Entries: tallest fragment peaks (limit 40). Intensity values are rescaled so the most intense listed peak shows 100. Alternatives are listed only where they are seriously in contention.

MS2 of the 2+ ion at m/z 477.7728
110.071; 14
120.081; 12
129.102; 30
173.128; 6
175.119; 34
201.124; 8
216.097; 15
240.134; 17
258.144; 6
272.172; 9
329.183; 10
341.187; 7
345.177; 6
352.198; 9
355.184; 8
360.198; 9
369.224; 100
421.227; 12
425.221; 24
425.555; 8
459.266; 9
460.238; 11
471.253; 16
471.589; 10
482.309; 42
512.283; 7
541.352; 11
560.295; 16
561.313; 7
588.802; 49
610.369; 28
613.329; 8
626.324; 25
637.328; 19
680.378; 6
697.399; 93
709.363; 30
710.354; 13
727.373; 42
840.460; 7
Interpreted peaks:
175.119  y1
272.172  y2
369.224  y3
482.309  y4
610.369  y5
697.399  y6
258.144  b3
345.177  b4
352.198  y3-NH3
680.378  y6-NH3
240.134  b3-H2O
173.128  SI-CO internal
201.124  SI internal
216.097  SQ internal
329.183  ISQ internal
Sequences that fit:
  GSISQIPPR (prob. 99%)
PTMs: none
Explained intensity: 49%
Organism: Akkermansia muciniphila
Precursor neutral mass: 953.531 Da
Order not shown by the fragments: G1-I3

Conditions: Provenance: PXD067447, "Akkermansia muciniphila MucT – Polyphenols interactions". Origin (species): Akkermansia muciniphila ATCC BAA-835. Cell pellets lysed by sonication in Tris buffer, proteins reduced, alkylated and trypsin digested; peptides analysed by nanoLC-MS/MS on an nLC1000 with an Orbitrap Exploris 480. Experimental condition: strain: MucT (ATCC BAA-835); material: cells; medium: basal medium; treatment: vehicle control; time: 12 h. The proteins underwent trypsin digestion. MS/MS on Orbitrap Exploris 480, fragmentation by HCD.